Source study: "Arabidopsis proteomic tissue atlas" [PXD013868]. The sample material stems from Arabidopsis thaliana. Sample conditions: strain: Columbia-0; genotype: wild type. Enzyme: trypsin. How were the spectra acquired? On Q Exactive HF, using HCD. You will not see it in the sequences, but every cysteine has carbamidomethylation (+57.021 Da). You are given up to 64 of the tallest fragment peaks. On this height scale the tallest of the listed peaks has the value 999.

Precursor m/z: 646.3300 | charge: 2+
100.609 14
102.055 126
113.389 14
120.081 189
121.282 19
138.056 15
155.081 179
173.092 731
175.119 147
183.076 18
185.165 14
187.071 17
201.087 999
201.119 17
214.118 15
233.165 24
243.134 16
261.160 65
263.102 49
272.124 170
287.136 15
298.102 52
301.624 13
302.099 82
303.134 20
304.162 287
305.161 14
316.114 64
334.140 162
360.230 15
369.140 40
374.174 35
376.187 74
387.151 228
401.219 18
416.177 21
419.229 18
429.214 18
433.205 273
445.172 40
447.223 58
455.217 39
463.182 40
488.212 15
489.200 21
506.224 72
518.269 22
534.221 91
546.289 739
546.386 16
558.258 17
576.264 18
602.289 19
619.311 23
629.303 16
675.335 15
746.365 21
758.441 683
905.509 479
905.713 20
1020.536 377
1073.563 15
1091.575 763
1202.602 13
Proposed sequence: AEADFLVIEER
Match probability: 0.99
Lower-ranked matches: none
Elemental formula: C57H90N14O20
Calculated mass: 1290.6456 Da
Explained intensity: 90%
Assigned peaks: b2+ 201.087, y9+ 1091.575, y4+ 546.289, a2+ 173.092, y6+ 758.441, y7+ 905.509, y8+ 1020.536, y2+ 304.162, y3+ 433.205, b4+ 387.151, imm(F) 120.081, b3+ 272.124, ADF internal 334.140, y1+ 175.119, imm(E) 102.055, b5+ 534.221, DFL internal 376.187, a5+ 506.224, FL internal 261.160, EAD internal 316.114, ADFL internal 447.223, EAD-H2O internal 298.102, DF internal 263.102, EADF internal 463.182, b4-H2O+ 369.140, FL-CO internal 233.165, y3-NH3+ 416.177, b2-H2O+ 183.076, AD internal 187.071, IE internal 243.134, FLV internal 360.230, y2-NH3+ 287.136, y9-H2O+ 1073.563, y10-H2O+ 1202.602